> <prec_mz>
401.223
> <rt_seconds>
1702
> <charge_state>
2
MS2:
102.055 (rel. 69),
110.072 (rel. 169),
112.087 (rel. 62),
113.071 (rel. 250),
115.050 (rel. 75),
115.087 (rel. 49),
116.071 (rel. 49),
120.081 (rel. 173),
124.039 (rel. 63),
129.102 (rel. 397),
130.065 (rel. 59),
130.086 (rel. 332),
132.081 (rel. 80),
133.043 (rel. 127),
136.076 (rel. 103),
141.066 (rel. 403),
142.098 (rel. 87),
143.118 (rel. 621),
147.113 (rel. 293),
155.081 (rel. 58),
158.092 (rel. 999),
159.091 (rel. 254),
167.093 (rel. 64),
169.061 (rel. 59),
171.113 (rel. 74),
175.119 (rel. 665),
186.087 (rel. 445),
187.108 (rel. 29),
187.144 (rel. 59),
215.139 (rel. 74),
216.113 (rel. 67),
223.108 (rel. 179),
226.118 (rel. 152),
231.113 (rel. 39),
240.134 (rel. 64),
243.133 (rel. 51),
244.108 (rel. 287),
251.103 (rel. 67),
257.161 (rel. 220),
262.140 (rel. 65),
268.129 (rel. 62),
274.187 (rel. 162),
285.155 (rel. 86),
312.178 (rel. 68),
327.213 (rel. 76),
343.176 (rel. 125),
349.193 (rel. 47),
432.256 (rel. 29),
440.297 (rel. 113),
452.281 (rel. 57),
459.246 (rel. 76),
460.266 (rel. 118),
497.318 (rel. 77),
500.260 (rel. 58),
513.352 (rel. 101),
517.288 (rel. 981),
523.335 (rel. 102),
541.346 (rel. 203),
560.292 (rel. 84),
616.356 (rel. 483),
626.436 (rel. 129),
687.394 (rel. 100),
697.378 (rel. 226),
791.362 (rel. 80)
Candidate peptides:
1. NAVGWVR: confident, 99%
PTMs: none
Chemical formula: C36H56N12O9
Calculated monoisotopic mass: 800.4293 Da
Matched intensity: 54%
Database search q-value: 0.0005
Neutral mass: 800.431 Da
Termini: one end was not made by the enzyme
Peak labels: 175.119 is y1; 274.187 is y2; 460.266 is y3; 517.288 is y4; 616.356 is y5; 687.394 is y6; 186.087 is b2; 285.155 is b3; 500.260 is y4-NH3; 169.061 is b2-NH3; 268.129 is b3-NH3; 158.092 is a2; 257.161 is a3; 143.118 is internal-AV-CO; 171.113 is internal-AV; 216.113 is internal-GW-CO; 244.108 is internal-GW; 343.176 is internal-VGW; 112.087 is imm(R-NH3); 159.091 is imm(W)

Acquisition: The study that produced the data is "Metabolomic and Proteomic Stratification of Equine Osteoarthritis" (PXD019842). Sampled organism(s): Equus caballus. The proteins were cleaved with trypsin. Instrument used: Q Exactive.